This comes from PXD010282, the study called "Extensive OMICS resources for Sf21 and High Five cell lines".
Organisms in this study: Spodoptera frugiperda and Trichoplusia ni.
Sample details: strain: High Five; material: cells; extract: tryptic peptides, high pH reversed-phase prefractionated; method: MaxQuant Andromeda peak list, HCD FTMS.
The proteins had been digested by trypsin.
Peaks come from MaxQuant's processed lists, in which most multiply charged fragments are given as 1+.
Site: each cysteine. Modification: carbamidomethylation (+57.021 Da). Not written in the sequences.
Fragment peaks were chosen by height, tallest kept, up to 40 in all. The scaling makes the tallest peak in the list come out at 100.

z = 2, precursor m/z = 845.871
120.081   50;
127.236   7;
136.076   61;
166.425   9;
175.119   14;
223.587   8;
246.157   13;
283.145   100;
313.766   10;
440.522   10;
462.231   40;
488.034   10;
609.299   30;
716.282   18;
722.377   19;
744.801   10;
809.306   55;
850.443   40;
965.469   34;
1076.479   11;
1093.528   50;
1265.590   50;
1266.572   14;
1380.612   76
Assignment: FYDGDQDQLFSEAR
Probability: 99%
Mods: none
Formula: C74H103N19O27
Calculated monoisotopic mass: 1689.7271 Da
Explained intensity: 78%
Measured neutral mass: 1689.727 Da
Interpreted peaks: [(175.119, "y1"), (246.157, "y2"), (462.231, "y4"), (609.299, "y5"), (722.377, "y6"), (850.443, "y7"), (965.469, "y8"), (1093.528, "y9"), (1265.590, "y11"), (1380.612, "y12"), (283.145, "a2"), (120.081, "imm F"), (136.076, "imm Y")]